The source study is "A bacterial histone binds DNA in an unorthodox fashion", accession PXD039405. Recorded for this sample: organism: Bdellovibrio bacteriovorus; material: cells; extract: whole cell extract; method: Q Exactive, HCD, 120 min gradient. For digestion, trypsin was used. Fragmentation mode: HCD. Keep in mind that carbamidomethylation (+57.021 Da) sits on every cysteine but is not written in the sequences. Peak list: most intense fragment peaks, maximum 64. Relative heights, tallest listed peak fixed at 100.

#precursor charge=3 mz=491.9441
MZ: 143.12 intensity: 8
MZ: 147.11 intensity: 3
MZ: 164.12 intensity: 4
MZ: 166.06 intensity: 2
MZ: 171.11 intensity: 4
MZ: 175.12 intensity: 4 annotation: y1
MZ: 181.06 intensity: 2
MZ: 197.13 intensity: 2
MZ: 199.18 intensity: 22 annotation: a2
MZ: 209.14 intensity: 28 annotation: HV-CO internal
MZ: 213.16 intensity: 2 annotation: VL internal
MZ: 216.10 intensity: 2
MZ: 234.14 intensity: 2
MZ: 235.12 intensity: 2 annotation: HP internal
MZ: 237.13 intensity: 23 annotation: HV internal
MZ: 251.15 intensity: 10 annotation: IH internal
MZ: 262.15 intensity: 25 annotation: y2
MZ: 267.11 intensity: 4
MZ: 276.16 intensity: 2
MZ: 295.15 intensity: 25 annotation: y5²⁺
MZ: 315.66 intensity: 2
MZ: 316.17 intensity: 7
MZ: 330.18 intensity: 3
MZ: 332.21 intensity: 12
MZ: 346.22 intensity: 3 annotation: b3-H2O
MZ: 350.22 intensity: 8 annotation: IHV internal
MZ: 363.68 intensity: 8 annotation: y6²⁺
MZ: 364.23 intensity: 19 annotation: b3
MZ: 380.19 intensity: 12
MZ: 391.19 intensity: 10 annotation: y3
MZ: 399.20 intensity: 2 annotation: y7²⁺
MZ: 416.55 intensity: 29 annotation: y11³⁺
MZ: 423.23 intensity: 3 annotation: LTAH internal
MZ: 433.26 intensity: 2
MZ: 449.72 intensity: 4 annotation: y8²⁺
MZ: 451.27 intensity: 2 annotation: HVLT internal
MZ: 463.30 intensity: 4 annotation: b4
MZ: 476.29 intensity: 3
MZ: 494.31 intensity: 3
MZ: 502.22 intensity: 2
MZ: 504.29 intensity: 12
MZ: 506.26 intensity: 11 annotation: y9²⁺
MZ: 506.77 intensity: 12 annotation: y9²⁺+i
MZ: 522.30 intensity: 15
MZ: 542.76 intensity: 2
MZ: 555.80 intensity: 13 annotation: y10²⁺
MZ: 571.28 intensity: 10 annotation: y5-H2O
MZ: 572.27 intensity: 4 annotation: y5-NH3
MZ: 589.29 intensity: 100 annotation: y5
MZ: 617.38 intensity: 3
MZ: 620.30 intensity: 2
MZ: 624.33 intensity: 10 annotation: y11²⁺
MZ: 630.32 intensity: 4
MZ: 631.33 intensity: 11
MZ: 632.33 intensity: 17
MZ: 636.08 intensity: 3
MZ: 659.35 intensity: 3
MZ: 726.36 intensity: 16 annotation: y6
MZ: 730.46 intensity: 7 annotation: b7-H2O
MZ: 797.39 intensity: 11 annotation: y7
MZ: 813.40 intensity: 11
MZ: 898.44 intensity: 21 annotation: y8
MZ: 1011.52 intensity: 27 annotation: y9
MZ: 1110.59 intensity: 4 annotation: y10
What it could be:
#1 IIHVLTAHPTESR | 0.99
Formula: C65H108N20O19 | Bond coverage: 10 of 12 | Observed mass: 1472.810 Da | Residues whose order the peaks leave open: P9-T10